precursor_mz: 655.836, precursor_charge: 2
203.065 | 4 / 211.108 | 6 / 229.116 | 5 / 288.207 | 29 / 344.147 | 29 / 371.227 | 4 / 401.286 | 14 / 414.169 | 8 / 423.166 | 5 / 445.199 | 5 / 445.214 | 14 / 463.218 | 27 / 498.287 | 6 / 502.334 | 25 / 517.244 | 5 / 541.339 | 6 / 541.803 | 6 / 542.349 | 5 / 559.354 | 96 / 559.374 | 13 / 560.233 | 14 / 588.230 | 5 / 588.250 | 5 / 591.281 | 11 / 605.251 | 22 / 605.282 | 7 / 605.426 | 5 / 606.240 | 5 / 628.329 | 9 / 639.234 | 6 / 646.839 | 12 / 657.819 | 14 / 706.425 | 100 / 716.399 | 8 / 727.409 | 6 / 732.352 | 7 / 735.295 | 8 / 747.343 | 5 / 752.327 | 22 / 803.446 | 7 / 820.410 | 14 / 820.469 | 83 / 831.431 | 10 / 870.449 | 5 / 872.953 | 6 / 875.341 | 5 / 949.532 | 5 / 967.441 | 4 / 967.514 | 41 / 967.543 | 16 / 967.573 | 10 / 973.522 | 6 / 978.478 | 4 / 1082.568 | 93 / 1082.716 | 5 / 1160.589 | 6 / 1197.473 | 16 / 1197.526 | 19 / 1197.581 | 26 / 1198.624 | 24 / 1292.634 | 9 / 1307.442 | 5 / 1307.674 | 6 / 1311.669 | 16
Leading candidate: IDDFNFGTLLR
Reliability: confident
PTMs: none
Elemental formula: C60H91N15O18
Calculated monoisotopic mass: 1309.6667 Da
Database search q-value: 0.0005
Stretches of unproven order: L10-R11
Fragment ions:
211.108	b2-H2O
229.116	b2
288.207	y2
344.147	b3
401.286	y3
502.334	y4
541.339	y5-H2O
559.354	y5
588.230	b5-NH3
605.251	b5
646.839	parent-H2O 2+
706.425	y6
735.295	b6-NH3
752.327	b6
803.446	y7-NH3
820.469	y7
949.532	y8-H2O
967.543	y8
1082.568	y9
1197.581	y10

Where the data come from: Digestion enzyme: trypsin. How were the spectra acquired? On autoflex, using CID.